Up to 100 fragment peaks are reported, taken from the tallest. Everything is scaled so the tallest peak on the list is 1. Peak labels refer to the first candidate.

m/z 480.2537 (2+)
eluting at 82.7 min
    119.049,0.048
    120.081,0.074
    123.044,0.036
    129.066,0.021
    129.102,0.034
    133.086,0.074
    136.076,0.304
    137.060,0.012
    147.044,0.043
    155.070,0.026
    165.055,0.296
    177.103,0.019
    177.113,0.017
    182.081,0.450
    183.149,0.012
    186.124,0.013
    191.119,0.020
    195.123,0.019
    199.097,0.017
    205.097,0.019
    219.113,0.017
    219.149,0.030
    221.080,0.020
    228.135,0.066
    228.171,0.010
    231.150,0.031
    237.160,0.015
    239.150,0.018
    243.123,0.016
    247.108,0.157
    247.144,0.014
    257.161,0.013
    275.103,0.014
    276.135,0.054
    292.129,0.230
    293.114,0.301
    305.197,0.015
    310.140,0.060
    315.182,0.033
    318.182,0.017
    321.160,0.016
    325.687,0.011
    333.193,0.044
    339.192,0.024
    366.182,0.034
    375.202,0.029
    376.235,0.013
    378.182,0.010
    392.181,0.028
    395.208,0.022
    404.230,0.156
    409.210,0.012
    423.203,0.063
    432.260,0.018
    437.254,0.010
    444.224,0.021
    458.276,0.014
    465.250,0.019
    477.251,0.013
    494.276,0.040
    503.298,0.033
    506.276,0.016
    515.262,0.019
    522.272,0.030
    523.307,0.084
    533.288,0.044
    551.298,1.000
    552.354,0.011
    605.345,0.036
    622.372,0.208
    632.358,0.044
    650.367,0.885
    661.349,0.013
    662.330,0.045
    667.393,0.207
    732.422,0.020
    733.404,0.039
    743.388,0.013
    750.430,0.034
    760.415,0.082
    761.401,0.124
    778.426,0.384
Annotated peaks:
182.081 y1
310.140 y2
409.210 y3
186.124 b2
333.193 b3
404.230 b4
551.298 b5
650.367 b6
325.687 b6^2+
778.426 b7
292.129 y2-H2O
293.114 y2-NH3
392.181 y3-NH3
315.182 b3-H2O
533.288 b5-H2O
632.358 b6-H2O
760.415 b7-H2O
761.401 b7-NH3
305.197 a3
376.235 a4
523.307 a5
622.372 a6
750.430 a7
177.103 int GF-CO
191.119 int FA-CO
205.097 int GF
219.113 int FA
219.149 int FV-CO
228.135 int VQ
247.144 int FV
276.135 int GFA
318.182 int AFV
366.182 int FAF
375.202 int FVQ
423.203 int GFAF
465.250 int FAFV
120.081 immonium F
136.076 immonium Y
Candidate: KGFAFVQY - very strong, 99%
Modifications: none; Theoretical neutral mass: 958.4913 Da; Precursor mass error: +1.7 ppm; Share of listed intensity explained: 76%; Bonds covered: 6 of 7; Neutral mass: 958.493 Da; Order not fixed by the main ion series: K1-G2

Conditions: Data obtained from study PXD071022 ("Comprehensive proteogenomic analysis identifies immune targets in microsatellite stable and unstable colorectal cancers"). The sample derives from Homo sapiens. Experimental condition: material: primary tumor tissue (colon); clinical group: colorectal adenocarcinoma; extract: HLA class I peptides (W6/32 immunoprecipitation). Digestion: none; peptides measured without protease treatment. The instrument in this experiment was Orbitrap Ascend.